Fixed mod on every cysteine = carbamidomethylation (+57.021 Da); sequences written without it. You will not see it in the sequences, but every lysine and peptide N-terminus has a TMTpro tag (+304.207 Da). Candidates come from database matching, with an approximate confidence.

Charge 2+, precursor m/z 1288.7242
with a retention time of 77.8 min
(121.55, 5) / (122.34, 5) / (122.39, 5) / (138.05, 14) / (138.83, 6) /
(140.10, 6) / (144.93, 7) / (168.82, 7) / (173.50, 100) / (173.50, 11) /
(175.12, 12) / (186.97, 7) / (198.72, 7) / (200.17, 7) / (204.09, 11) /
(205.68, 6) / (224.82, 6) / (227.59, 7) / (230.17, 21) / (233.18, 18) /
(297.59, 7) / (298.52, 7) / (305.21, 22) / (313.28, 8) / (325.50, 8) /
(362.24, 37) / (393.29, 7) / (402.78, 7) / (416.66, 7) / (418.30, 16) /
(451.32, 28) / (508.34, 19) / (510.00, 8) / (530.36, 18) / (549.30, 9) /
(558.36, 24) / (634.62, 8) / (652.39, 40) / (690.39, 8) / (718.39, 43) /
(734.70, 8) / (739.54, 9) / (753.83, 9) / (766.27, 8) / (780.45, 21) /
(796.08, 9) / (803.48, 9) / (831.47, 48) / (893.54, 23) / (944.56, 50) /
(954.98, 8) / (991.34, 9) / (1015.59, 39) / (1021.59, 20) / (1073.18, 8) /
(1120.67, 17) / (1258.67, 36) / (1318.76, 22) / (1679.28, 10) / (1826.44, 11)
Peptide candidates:
1. GPVCLLAGGEPTVQLQGSGK [99%]
Calculated monoisotopic mass: 2575.4289 Da; Matched intensity: 54%; Bonds covered: 14 of 19; Protein match: Glycerate kinase (Glyctk, Q0VGK3); Location: 400-419; Species: Rattus norvegicus; Observed mass: 2575.434 Da; Order not shown by the fragments: P2-V3, G8-E10, P11-T12, G17-S18
Peaks accounted for:
944.56	b6
831.47	b5
718.39	b4
652.39	y4
1015.59	b7
362.24	b1
1258.67	b10
451.32	y1
558.36	b3
893.54	y6
305.21	cleaved tag
1318.76	y10
780.45	y5
1021.59	y7
508.34	y2
530.36	a3
1120.67	y8
803.48	a5
690.39	a4

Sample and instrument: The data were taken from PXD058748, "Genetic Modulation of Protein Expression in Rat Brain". The biological material was derived from Rattus norvegicus. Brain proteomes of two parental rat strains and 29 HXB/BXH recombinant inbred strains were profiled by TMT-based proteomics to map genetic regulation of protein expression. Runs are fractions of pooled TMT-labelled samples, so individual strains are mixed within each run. Enzymatic digestion was performed using trypsin. Instrument and fragmentation method: Orbitrap Fusion, HCD.